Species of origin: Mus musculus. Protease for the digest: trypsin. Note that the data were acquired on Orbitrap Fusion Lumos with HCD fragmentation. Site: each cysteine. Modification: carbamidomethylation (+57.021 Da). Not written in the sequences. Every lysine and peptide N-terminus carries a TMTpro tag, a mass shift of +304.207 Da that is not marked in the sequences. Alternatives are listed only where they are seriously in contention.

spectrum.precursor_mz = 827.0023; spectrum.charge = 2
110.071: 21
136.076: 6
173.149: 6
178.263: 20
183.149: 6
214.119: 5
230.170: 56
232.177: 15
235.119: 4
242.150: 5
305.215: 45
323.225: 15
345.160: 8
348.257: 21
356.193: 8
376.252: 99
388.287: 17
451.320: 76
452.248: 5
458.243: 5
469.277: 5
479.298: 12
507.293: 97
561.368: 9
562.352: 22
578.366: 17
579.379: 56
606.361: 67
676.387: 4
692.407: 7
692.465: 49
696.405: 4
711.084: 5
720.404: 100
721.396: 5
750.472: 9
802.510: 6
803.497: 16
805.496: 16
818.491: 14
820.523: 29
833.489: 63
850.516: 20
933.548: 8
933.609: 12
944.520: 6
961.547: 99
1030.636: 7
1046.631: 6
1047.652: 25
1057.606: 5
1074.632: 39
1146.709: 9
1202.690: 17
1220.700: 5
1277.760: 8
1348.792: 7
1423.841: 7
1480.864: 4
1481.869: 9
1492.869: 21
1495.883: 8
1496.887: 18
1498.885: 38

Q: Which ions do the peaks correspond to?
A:
mz,ion
451.320,y1 +K
579.379,y2 +Q
692.465,y3 +I
820.523,y4 +Q
933.609,y5 +L
1047.652,y6 +N
1146.709,y7 +V
1277.760,y8 +M
376.252,b1 +A
507.293,b2 +M
606.361,b3 +V
720.404,b4 +N
833.489,b5 +L
961.547,b6 +Q
1074.632,b7 +I
1202.690,b8 +Q
561.368,y2-H2O
562.352,y2-NH3
802.510,y4-H2O
803.497,y4-NH3
944.520,b6-NH3
1057.606,b7-NH3
348.257,a1
479.298,a2
578.366,a3
692.407,a4
805.496,a5
933.548,a6
1046.631,a7
818.491,prec-NH3^2
214.119,internal-VN
242.150,internal-LQ
345.160,internal-MVN
356.193,internal-NLQ
458.243,internal-MVNL
469.277,internal-NLQI
305.215,cleaved tag

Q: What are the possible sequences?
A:
  AMVNLQIQK, probability 0.99

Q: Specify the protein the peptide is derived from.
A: CDGSH iron-sulfur domain-containing protein 1 (Cisd1, Q91WS0), residues 43 to 51.

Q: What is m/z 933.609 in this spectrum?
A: Ion: y5. m/z: 933.609. Corresponds to the last 5 residues (LQIQK), charge 1+.